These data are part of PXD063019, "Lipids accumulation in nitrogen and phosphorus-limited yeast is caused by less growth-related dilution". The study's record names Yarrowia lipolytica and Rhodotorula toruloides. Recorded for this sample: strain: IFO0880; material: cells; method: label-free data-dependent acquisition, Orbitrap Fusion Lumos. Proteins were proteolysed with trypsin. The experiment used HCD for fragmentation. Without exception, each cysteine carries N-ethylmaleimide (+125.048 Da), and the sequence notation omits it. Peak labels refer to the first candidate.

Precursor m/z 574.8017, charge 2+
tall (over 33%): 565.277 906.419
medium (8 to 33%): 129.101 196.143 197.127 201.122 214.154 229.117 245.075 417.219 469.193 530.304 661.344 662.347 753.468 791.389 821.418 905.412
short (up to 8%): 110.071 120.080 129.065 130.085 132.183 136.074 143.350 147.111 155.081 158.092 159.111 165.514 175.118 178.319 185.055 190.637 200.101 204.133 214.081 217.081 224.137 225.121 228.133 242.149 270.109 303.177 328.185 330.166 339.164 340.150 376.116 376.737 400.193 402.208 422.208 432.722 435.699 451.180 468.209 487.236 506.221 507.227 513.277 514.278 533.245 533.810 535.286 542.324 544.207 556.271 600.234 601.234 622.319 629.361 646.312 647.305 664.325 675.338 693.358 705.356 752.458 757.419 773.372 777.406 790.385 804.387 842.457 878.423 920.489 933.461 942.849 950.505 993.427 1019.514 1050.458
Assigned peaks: 147.11 [y1 +K]; 422.21 [y4 +AGM[Oxidation]]; 622.32 [y6 +TV]; 693.36 [y7 +A]; 821.42 [y8 +Q]; 920.49 [y9 +V]; 229.12 [b2 +DL]; 328.19 [b3 +V]; 129.10 [y1-H2O]; 130.09 [y1-NH3]; 629.36 [y7-CH4SO]; 675.34 [y7-H2O]; 757.42 [y8-CH4SO]; 804.39 [y8-NH3]; 402.21 [y8-H2O++]; 201.12 [a2]
Top candidate: DLVQATVAGM[Oxidation]K 90%
Mods: oxidation on M10; Molecular formula: C48H85N13O17S; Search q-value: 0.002; Precursor neutral mass: 1147.589 Da; Residues whose order the peaks leave open: D1-L2, T6-V7, A8-M10
Looks chimeric with: QLDEMLNQR [z=2] - 175.12 [y1]; 242.15 [b2]; 303.18 [y2]; 417.22 [y3]; 530.30 [y4]; 661.34 [y5]; 790.39 [y6]; 905.41 [y7]